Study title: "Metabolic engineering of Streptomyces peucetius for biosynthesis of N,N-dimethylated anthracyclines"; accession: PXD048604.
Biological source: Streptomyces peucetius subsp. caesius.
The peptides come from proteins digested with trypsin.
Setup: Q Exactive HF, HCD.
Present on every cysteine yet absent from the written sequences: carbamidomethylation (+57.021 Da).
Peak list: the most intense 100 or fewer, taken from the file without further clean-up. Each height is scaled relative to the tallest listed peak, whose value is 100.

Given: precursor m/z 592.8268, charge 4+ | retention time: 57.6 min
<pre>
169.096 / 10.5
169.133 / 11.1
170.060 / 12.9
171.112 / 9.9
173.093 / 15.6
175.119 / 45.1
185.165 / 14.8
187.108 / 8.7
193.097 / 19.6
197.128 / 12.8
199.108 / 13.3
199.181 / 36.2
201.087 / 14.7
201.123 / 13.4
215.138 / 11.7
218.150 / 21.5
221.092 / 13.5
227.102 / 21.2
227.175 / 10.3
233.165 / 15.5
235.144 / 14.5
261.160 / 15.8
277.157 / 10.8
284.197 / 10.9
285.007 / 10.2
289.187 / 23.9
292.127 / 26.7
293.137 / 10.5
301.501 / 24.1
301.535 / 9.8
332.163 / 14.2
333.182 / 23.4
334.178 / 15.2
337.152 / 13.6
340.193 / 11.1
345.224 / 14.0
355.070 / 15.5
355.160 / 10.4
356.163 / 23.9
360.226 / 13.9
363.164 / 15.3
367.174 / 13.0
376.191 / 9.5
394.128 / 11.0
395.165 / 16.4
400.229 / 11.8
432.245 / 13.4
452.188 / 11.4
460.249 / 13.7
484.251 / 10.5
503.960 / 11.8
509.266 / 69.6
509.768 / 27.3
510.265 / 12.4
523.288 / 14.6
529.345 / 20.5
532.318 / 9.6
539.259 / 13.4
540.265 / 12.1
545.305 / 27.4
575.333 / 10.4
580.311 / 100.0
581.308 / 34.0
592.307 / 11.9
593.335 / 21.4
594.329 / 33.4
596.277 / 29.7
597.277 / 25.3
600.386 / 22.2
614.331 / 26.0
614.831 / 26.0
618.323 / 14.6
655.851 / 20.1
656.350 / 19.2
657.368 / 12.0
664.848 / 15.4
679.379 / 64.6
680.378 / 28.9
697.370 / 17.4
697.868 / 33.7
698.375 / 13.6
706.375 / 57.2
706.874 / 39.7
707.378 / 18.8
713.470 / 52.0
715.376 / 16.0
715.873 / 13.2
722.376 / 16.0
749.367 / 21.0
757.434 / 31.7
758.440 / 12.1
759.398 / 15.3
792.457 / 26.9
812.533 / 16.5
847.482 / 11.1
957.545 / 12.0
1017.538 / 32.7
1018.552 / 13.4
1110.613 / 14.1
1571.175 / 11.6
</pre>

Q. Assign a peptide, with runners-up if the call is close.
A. DAAHGVARPAAPLTTFLVGYAAAK
Estimated confidence: 99%

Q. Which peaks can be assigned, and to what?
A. 218.150 (y(2)), 289.187 (y(3)), 360.226 (y(4)), 523.288 (y(5)), 580.311 (y(6)), 679.379 (y(7)), 340.193 (y(7)^2), 792.457 (y(8)), 395.165 (b(4)), 452.188 (b(5)), 1017.538 (b(11)), 509.266 (b(11)^2), 614.331 (b(13)^2), 664.848 (b(14)^2), 715.376 (b(15)^2), 201.123 (y(2)-NH3), 655.851 (b(14)-H2O^2), 706.375 (b(15)-H2O^2), 367.174 (a(4)), 292.127 (internal-GYA), 363.164 (internal-GYAA), 509.768 (b(11)^2 isotope), 510.265 (b(11)^2 2nd isotope), 614.831 (b(13)^2 isotope), 656.350 (b(14)-H2O^2 isotope), 680.378 (y(7) isotope), 706.874 (b(15)-H2O^2 isotope), 707.378 (b(15)-H2O^2 2nd isotope), 715.873 (b(15)^2 isotope)
Probably mixed in: EATAVLAGLLAR (2+, m/z 592.86): 175.119 (y(1)), 201.087 (b(2)), 529.345 (y(5)), 600.386 (y(6)), 713.470 (y(7)), 812.533 (y(8))